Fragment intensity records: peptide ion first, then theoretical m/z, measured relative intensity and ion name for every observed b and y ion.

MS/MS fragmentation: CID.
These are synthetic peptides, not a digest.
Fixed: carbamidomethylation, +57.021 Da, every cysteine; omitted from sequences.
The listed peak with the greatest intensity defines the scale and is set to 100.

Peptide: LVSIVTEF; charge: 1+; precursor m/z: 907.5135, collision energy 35
295.129[2] y2,
300.192[7] b3,
396.177[5] y3,
413.276[20] b4,
495.245[15] y4,
512.344[77] b5,
608.329[10] y5,
613.392[22] b6,
695.361[16] y6,
742.435[100] b7,
794.429[1] y7

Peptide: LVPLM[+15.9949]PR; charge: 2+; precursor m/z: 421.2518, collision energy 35
175.119[1] y1,
213.160[12] b2,
272.172[1] y2,
310.213[1] b3,
315.176[100] y5^2+,
364.710[1] y6^2+,
532.291[1] y4,
570.332[1] b5,
629.344[31] y5,
667.385[1] b6,
728.412[1] y6

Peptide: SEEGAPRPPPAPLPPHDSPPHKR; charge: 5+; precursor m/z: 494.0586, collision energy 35
147.429[1] y3^3+,
175.119[1] y1,
212.131[2] y5^3+,
217.082[31] b2,
220.640[1] y3^2+,
241.142[1] y6^3+,
269.166[1] y4^2+,
303.214[1] y2,
317.693[1] y5^2+,
325.170[1] y8^3+,
346.124[9] b3,
357.521[4] y9^3+,
361.209[9] y6^2+,
364.172[3] b7^2+,
389.872[60] y10^3+,
403.146[3] b4,
412.698[2] b8^2+,
418.722[1] y7^2+,
427.567[1] y11^3+,
440.273[1] y3,
474.183[7] b5,
483.597[2] y13^3+,
487.252[12] y8^2+,
509.751[2] b10^2+,
515.948[3] y14^3+,
535.778[24] y9^2+,
537.326[11] y4,
544.283[1] b16^3+,
545.270[28] b11^2+,
548.299[4] y15^3+,
571.236[1] b6,
584.305[100] y10^2+,
593.796[7] b12^2+,
611.636[1] b18^3+,
632.683[1] y17^3+,
634.378[1] y5,
640.847[3] y11^2+,
643.987[1] b19^3+,
650.338[13] b13^2+,
665.034[30] y18^3+,
676.338[1] b20^3+,
688.713[2] y19^3+,
689.373[86] y12^2+,
698.865[1] b14^2+,
721.410[3] y6,
722.024[1] b21^3+,
724.891[6] y13^2+,
727.337[3] b7,
773.418[5] y14^2+,
793.749[1] y22^3+,
821.944[1] y15^2+,
824.390[1] b8,
836.437[1] y7,
870.471[1] y16^2+,
873.434[3] b17^2+,
1070.549[1] y9,
1089.532[1] b11,
1167.602[1] y10